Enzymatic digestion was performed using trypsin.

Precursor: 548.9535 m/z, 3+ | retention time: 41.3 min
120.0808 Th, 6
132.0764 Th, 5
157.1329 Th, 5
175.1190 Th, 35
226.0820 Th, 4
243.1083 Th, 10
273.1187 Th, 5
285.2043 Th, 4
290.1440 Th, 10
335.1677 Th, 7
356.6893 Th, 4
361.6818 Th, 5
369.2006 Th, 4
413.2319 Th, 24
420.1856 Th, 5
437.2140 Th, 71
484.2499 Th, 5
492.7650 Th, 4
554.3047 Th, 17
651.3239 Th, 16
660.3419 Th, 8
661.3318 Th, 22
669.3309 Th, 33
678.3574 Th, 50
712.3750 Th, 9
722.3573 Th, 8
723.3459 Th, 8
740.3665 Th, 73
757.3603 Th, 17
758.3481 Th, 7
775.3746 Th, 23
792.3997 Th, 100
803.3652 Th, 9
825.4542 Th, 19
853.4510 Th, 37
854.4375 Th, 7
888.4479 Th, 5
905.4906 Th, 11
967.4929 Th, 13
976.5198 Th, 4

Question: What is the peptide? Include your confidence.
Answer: KRGPDDALNQLFDR [high, 99%]

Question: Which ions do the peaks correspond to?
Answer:
- 175.1190: y1
- 290.1440: y2
- 437.2140: y3
- 678.3574: y5
- 792.3997: y6
- 905.4906: y7
- 976.5198: y8
- 285.2043: b2
- 554.3047: b5
- 669.3309: b6
- 335.1677: b6 2+
- 740.3665: b7
- 853.4510: b8
- 967.4929: b9
- 484.2499: b9 2+
- 273.1187: y2-NH3
- 420.1856: y3-NH3
- 660.3419: y5-H2O
- 661.3318: y5-NH3
- 775.3746: y6-NH3
- 888.4479: y7-NH3
- 651.3239: b6-H2O
- 722.3573: b7-H2O
- 723.3459: b7-NH3
- 361.6818: b7-H2O 2+
- 712.3750: a7
- 825.4542: a8
- 243.1083: internal NQ
- 120.0808: immonium F

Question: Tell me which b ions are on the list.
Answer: b2, b5, b6, b7, b8 and b9.

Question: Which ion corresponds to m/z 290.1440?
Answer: Ion y2 is the peak at m/z 290.1440: the last 2 residues (DR), charge 1+.

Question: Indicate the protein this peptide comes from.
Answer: Defective in cullin neddylation protein (SMACR_02077, A0A8S8ZXG9), residues 146 to 159.

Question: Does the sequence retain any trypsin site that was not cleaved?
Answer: 2, namely after K1 and R2.